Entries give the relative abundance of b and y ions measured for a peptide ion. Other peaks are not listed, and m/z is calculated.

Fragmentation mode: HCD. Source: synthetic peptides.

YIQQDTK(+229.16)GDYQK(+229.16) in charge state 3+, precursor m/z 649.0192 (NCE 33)
277.155	4	b2
376.276	8	y1
405.213	3	b3
504.334	6	y2
598.856	3	y6²⁺
649.379	100	y7²⁺
667.398	5	y3
706.893	15	y8²⁺
770.922	21	y9²⁺
782.425	2	y4
834.951	17	y10²⁺
839.446	5	y5

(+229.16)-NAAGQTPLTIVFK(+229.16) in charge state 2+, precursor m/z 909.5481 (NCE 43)
344.213	100	b1
376.276	67	y1
415.250	94	b2
486.287	63	b3
523.344	74	y2
543.309	45	b4
622.413	42	y3
671.367	79	b5
735.497	15	y4
772.415	58	b6
836.544	14	y5
869.468	2	b7
949.628	2	y6
982.552	9	b8
1046.681	22	y7
1083.600	10	b9
1147.729	4	y8
1196.684	3	b10
1295.752	3	b11
1332.809	2	y10
1403.846	2	y11

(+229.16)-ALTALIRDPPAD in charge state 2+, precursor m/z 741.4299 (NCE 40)
205.082	3	y2
301.207	43	b1
302.135	32	y3
399.187	73	y4
414.291	23	b2
484.826	22	b7²⁺
515.339	20	b3
542.340	100	b8²⁺
586.376	39	b4
590.866	5	b9²⁺
639.393	2	b10²⁺
674.911	6	b11²⁺
699.460	53	b5
812.544	15	b6
896.484	3	y8
967.521	9	y9
1068.568	12	y10
1083.672	9	b8
1181.652	10	y11

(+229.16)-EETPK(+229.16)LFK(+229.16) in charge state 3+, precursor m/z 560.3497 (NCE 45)
359.213	69	b1
376.276	65	y1
488.255	100	b2
497.347	4	y4²⁺
522.310	26	b5²⁺
523.344	70	y2
545.873	43	y5²⁺
578.853	8	b6²⁺
589.303	67	b3
596.397	10	y6²⁺
636.428	55	y3
652.387	6	b7²⁺
660.918	8	y7²⁺
686.356	4	b4
993.686	4	y4
1043.614	2	b5
1090.739	11	y5